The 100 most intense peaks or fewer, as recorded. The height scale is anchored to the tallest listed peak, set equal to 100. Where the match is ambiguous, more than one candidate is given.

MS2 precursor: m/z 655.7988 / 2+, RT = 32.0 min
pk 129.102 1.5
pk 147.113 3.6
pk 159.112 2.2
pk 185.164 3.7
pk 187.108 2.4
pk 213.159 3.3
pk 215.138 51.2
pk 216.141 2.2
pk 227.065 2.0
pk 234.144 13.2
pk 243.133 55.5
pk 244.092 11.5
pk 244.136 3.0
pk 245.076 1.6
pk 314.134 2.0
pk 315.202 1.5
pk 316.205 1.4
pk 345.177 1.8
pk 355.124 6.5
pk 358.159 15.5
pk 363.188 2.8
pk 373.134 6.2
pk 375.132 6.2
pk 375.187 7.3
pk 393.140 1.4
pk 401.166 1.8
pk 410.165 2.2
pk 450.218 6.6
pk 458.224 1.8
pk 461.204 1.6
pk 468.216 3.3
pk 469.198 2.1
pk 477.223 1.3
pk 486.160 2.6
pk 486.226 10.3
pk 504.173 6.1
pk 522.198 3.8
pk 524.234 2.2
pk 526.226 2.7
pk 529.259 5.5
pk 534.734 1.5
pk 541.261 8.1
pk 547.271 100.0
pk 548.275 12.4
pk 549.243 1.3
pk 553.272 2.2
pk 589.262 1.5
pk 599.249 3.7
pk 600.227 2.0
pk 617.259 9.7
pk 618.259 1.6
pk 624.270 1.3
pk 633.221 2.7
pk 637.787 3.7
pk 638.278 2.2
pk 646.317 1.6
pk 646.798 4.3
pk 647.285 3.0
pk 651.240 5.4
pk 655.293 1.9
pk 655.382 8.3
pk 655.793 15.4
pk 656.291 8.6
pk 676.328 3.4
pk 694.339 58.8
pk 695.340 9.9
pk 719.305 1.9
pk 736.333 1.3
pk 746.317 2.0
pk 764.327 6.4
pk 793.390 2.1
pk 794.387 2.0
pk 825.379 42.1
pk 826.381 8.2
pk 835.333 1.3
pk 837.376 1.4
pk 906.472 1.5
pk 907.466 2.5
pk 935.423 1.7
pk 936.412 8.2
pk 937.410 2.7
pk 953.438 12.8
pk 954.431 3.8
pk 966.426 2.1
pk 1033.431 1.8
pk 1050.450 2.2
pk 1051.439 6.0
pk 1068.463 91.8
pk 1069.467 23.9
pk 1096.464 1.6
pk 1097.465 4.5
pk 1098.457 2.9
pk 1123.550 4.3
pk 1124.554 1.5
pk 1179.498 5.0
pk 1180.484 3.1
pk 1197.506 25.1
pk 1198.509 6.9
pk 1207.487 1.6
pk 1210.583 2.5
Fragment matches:
129.102: y1-H2O
147.113: y1
215.138: a2
216.141: a2 isotope
227.065: internal ED-H2O
234.144: y2
243.133: b2
244.092: internal DQ
244.136: b2 isotope
245.076: internal ED
314.134: internal PSE
345.177: y3-H2O
355.124: internal EDQ-H2O
358.159: b3
363.188: y3
373.134: internal EDQ
375.132: internal DQM
401.166: internal PSES
450.218: y4
461.204: internal FPSE
477.223: y8++
504.173: internal EDQM
522.198: internal DQMF
526.226: y9-NH3++
529.259: y5-H2O
534.734: y9++
547.271: y5
548.275: y5 isotope
589.262: a5
600.227: b5-NH3
617.259: b5
618.259: b5 isotope
646.798: precursor-H2O++
647.285: precursor-NH3++
655.793: precursor++
656.291: precursor++ isotope
676.328: y6-H2O
694.339: y6
695.340: y6 isotope
736.333: a6
746.317: b6-H2O
764.327: b6
825.379: y7
826.381: y7 isotope
935.423: y8-H2O
936.412: y8-NH3
937.410: y8-NH3 isotope
953.438: y8
1050.450: y9-H2O
1051.439: y9-NH3
1068.463: y9
1069.467: y9 isotope
1179.498: y10-H2O
1180.484: y10-NH3
1197.506: y10
1198.509: y10 isotope
Likeliest peptide: IEDQMFPSESK
How sure: 99%
Modified residues: none; Molecular formula: C56H87N13O21S; Error: -2.3 ppm; Matched intensity: 84%

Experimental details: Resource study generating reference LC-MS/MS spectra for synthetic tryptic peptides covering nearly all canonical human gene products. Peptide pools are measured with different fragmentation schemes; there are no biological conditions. Acquired with HCD fragmentation. Material: synthetic peptides.